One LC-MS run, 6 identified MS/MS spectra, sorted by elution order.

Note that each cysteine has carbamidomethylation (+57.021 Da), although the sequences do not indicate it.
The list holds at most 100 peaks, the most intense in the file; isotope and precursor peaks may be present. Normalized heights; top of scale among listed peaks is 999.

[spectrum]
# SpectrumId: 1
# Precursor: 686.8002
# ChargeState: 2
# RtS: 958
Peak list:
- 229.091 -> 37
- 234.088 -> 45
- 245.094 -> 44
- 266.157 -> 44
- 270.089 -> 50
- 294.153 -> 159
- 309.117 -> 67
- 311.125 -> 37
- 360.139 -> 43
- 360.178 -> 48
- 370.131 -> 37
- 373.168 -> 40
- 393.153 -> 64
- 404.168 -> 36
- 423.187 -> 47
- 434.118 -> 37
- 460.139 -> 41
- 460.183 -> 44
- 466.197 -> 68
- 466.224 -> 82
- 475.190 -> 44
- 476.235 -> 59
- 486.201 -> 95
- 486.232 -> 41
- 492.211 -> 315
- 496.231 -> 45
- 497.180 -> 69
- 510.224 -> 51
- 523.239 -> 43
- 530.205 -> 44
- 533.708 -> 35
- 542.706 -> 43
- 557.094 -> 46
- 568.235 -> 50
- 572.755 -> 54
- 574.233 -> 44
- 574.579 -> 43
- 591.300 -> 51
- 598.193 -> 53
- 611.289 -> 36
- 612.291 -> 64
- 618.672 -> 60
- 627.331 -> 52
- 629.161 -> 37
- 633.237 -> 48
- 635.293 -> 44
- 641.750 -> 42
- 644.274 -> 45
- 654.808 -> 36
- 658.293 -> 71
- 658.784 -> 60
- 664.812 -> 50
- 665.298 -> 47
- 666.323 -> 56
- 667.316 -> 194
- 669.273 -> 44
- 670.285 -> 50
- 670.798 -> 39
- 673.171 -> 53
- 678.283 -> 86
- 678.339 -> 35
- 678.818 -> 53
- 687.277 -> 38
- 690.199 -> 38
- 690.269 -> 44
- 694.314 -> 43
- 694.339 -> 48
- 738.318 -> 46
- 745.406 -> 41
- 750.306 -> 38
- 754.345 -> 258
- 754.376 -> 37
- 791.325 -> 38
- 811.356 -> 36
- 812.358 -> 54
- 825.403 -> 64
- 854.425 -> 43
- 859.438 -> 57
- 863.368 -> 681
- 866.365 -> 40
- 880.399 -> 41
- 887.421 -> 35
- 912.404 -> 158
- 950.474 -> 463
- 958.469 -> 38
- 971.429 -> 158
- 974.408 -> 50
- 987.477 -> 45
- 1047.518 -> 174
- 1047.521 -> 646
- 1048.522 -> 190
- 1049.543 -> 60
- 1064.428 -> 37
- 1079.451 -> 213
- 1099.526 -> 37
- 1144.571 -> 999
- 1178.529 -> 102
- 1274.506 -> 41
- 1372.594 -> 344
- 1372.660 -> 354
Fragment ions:
- 863.37: y7
- 1079.45: y9
- 1178.53: y10
- 658.29: y11++
- 294.15: b3
- 510.22: b5
- 880.40: b8
- 475.19: y4-H2O
- 423.19: y7-H2O++
- 974.41: y8-H2O
- 492.21: b5-H2O
- 266.16: a3
- 678.28: parent-NH3++
- 1372.59: parent
- 460.18: int(CIDA)
- 486.20: int(PCID)
Match: GHVSEPCIDACK
Reliability: high, 99%
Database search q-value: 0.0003; Order not shown by the fragments: S4-E5, P6-I8, D9-K12
Probably mixed in: NNPPPVSGGSQYR (2+), giving y6 667.32, y7 754.35, y9 950.47, y10 1047.52, y11 1144.57

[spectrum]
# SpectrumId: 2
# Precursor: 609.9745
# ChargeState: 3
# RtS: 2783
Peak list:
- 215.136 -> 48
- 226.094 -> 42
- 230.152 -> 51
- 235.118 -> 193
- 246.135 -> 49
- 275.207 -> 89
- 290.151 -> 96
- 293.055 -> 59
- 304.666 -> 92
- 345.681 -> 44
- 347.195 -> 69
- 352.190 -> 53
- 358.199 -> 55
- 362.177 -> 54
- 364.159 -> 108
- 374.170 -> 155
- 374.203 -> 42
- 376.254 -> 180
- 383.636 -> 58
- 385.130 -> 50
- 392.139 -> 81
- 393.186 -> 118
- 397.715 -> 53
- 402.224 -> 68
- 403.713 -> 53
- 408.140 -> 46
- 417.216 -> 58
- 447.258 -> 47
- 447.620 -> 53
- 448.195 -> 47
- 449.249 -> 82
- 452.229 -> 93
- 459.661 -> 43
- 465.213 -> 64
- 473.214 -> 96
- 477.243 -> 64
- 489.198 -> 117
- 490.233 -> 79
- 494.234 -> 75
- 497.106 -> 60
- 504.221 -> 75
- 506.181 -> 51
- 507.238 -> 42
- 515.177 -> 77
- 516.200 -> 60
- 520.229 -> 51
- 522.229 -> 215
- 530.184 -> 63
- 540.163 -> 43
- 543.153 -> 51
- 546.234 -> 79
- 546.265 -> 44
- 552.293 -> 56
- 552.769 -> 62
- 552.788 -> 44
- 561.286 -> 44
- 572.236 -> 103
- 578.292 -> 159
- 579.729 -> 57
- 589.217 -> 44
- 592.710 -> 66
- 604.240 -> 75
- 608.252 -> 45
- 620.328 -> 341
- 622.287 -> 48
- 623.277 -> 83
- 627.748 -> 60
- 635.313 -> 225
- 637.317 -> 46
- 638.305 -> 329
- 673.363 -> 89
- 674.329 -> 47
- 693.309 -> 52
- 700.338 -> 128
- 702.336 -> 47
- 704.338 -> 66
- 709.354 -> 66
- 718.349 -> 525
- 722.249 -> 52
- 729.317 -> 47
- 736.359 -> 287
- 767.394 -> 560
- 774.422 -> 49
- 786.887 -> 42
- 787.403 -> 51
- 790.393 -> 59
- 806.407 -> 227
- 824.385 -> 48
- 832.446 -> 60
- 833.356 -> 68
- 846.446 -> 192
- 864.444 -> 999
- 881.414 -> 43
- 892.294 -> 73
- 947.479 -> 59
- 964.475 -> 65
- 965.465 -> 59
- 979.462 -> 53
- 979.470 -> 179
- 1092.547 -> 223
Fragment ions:
- 275.21: y2
- 376.25: y3
- 620.33: y5
- 767.39: y6
- 864.44: y7
- 979.47: y8
- 490.23: y8++
- 1092.55: y9
- 786.89: y13++
- 393.19: b4
- 522.23: b5
- 635.31: b6
- 736.36: b7
- 964.48: b9
- 709.35: y12-H2O++
- 504.22: b5-H2O
- 718.35: b7-H2O
- 494.23: a5
- 215.14: int(IT)
- 235.12: int(PH)
- 364.16: int(PHE)
- 374.17: int(PFE)
- 477.24: int(PHEI)
- 489.20: int(DPFE)
- 578.29: int(PHEIT)
Match: GTPHEITLDPFEDTKK
Reliability: high, 99%
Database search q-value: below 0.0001; Order not shown by the fragments: G1-P3, E12-D13

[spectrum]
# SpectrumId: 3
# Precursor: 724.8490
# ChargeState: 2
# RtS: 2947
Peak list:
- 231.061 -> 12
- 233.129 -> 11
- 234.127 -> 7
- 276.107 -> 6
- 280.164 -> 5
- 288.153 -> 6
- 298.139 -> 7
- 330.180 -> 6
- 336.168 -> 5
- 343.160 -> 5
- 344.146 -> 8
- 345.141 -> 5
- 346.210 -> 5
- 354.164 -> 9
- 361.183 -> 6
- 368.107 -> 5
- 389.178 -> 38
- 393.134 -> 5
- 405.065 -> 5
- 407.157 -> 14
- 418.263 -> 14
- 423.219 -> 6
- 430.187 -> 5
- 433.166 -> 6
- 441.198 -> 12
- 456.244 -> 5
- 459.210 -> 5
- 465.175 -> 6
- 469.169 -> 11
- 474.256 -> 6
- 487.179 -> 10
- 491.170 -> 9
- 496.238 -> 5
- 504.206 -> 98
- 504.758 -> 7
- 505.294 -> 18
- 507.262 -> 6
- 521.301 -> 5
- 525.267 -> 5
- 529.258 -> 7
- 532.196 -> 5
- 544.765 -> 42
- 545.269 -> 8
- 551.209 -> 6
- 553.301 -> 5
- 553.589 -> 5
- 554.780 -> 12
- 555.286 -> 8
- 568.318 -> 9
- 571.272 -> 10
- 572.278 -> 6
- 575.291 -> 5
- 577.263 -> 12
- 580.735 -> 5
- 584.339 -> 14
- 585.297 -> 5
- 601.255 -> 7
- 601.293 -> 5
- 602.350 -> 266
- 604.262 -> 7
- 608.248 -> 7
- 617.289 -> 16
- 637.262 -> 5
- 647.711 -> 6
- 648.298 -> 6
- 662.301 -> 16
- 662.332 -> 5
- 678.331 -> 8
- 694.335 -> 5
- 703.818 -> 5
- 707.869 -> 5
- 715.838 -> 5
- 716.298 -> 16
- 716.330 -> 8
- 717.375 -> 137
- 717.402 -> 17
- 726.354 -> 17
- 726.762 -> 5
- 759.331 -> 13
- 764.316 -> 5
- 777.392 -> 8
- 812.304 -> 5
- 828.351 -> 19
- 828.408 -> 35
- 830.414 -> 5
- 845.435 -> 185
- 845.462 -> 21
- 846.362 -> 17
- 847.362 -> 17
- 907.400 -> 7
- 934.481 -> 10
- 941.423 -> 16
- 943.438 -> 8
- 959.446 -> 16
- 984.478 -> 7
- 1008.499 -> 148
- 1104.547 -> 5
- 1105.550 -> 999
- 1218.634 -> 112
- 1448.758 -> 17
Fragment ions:
- 418.26: y4
- 505.29: y5
- 602.35: y6
- 717.38: y7
- 845.44: y8
- 423.22: y8++
- 1008.50: y9
- 504.76: y9++
- 1105.55: y10
- 1218.63: y11
- 231.06: b2
- 344.15: b3
- 441.20: b4
- 604.26: b5
- 584.34: y6-H2O
- 828.41: y8-NH3
- 496.24: y9-NH3++
- 544.77: y10-NH3++
- 715.84: parent-H2O++
- 716.33: parent-NH3++
- 343.16: int(PSAS)
- 389.18: int(PYQ)
- 407.16: int(YQD)
- 456.24: int(PSASI)
- 504.21: int(PYQD)
- 545.27: y10-NH3++ isotope
Match: DDLPYQDPSASIK
Reliability: high, 99%
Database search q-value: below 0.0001; Order not shown by the fragments: A10-K13

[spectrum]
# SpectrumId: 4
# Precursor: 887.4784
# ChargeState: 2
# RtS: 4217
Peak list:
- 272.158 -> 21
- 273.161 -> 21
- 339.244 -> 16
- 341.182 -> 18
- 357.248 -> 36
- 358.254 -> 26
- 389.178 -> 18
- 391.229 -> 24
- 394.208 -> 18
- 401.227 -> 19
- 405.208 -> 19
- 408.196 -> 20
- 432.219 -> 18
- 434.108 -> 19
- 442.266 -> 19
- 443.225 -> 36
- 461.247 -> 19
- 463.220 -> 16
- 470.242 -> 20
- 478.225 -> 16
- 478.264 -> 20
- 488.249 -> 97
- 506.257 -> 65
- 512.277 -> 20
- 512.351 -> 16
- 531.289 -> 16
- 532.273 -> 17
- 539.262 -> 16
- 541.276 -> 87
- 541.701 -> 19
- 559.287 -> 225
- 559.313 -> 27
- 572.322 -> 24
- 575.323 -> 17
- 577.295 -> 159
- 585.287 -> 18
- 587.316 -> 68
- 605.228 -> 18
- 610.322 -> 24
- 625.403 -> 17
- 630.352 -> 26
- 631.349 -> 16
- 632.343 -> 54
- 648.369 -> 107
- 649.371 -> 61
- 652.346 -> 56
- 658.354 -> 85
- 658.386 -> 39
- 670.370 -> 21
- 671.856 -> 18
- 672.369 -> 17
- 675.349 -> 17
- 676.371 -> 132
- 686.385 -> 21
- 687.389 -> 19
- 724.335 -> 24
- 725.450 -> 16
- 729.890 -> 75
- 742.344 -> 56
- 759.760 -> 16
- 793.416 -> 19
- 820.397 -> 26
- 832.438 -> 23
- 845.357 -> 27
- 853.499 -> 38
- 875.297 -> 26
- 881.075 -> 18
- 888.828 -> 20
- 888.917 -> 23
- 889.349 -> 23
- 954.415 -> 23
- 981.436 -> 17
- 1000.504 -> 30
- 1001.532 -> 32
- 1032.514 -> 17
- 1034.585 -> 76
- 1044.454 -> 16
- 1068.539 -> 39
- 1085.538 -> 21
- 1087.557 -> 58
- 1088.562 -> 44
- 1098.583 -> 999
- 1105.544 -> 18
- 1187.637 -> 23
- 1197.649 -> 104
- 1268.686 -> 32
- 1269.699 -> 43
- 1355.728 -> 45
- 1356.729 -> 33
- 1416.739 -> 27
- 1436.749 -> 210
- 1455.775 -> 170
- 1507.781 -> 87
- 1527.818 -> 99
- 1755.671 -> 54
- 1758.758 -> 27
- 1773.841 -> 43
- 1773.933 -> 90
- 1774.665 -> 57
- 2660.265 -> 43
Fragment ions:
- 357.25: y3
- 725.45: y7
- 1001.53: y9
- 1098.58: y10
- 1197.65: y11
- 1268.69: y12
- 1355.73: y13
- 272.16: b3
- 506.26: b5
- 577.30: b6
- 676.37: b7
- 1034.59: y10-CH4SO
- 541.28: y10-NH3++
- 793.42: y15-H2O++
- 488.25: b5-H2O
- 559.29: b6-H2O
- 658.35: b7-H2O
- 478.26: a5
- 648.37: a7
- 1773.93: parent
- 405.21: int(FSAV)
- 649.37: a7 isotope
- 1269.70: y12 isotope
- 1356.73: y13 isotope
Match: AVTFSAVPM(ox)ETGPIPIK
Reliability: high, 99%
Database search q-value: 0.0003; Order not shown by the fragments: A1-T3, M9-E10, T11-I14, P15-K17

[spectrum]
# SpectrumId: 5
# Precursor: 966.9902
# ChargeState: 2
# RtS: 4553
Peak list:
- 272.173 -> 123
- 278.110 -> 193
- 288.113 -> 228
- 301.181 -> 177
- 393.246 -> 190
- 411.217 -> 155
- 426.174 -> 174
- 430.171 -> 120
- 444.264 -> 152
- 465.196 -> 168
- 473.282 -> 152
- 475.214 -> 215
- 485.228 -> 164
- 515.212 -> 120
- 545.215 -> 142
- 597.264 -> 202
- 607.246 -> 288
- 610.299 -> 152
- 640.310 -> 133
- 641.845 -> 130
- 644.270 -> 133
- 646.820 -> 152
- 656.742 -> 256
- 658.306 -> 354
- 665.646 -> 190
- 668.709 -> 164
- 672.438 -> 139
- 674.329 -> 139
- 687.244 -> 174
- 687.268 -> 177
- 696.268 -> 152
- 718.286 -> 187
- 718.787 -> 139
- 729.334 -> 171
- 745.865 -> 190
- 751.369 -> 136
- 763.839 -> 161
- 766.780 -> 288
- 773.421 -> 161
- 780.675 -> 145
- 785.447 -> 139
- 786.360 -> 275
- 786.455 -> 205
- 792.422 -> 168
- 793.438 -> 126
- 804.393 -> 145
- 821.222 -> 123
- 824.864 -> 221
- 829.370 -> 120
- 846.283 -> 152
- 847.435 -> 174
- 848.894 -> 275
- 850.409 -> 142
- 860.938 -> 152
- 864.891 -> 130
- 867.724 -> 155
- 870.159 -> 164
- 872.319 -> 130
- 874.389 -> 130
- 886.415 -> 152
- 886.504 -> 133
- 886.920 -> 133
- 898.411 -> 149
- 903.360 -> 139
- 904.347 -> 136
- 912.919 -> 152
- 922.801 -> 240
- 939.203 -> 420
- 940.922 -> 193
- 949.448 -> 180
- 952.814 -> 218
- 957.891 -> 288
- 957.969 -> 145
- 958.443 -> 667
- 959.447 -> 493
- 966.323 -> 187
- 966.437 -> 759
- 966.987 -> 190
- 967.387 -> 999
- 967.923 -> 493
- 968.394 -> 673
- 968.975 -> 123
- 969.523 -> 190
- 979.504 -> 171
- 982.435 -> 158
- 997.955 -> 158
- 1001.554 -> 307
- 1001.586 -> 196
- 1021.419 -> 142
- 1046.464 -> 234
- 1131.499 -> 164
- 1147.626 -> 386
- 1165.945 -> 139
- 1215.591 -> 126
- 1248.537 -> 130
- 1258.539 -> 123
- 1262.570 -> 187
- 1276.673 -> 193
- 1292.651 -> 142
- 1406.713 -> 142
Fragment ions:
- 473.28: y4
- 785.45: y7
- 1147.63: y10
- 545.22: b5
- 658.31: b6
- 786.36: b7
- 1131.50: b10-NH3
- 957.97: parent-H2O++
- 966.99: parent++
Match: DTQEALQFSQAIQAINR
Reliability: fairly high, 90%
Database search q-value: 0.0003; Order not shown by the fragments: D1-A5, F8-Q10, A11-Q13, A14-R17

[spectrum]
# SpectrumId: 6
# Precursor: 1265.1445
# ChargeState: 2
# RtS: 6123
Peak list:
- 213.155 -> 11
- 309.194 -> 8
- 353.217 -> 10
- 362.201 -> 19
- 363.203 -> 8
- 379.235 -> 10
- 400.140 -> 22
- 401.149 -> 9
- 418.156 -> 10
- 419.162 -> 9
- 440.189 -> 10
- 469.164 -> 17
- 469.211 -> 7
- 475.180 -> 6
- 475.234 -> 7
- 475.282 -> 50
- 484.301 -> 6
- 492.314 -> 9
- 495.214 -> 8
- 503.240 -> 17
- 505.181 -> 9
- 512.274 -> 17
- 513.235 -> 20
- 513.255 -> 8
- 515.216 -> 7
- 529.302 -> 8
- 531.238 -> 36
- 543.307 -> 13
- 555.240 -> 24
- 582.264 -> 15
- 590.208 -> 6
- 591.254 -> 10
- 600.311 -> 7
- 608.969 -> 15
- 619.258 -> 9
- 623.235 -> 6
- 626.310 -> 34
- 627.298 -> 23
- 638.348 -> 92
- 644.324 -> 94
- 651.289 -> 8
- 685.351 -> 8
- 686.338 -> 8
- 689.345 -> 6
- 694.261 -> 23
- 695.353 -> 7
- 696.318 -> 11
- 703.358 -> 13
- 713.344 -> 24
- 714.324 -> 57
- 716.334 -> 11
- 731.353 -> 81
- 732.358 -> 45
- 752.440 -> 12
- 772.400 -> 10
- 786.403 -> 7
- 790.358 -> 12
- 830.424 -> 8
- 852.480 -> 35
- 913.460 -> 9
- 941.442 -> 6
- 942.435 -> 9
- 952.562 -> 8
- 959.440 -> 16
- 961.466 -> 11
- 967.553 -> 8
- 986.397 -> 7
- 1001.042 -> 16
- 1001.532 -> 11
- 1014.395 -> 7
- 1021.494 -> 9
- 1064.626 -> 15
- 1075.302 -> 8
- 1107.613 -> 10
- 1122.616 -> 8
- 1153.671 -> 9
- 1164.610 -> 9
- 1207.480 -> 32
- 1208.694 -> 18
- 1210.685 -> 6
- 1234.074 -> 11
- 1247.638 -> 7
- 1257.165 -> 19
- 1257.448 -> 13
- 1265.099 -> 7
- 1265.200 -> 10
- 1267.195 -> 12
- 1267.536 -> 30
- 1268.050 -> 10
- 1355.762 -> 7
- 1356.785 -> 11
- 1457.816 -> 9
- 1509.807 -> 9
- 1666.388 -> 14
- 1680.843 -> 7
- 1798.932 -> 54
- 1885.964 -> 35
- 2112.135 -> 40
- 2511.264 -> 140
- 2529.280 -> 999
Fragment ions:
- 362.20: y4
- 475.28: y5
- 638.35: y6
- 852.48: y8
- 1064.63: y10
- 1208.69: y12
- 1355.76: y13
- 1798.93: y17
- 1885.96: y18
- 2112.14: y20
- 418.16: b4
- 531.24: b5
- 644.32: b6
- 731.35: b7
- 959.44: b9
- 400.14: b4-H2O
- 513.24: b5-H2O
- 626.31: b6-H2O
- 627.30: b6-NH3
- 713.34: b7-H2O
- 714.32: b7-NH3
- 941.44: b9-H2O
- 503.24: a5
- 703.36: a7
- 2529.28: parent
- 591.25: int(PMNTF)
- 363.20: y4 isotope
- 732.36: b7 isotope
Match: DSNTLLSPMNTFGSLVTLYLGASK
Reliability: fairly high, 90%
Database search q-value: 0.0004; Order not shown by the fragments: D1-T4, P8-M9, N10-T11, G13-S14, L15-V16, T17-L18, G21-K24

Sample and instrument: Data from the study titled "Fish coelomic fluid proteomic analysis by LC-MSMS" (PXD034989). Peptides were produced with trypsin as the protease. Instrument = timsTOF Pro.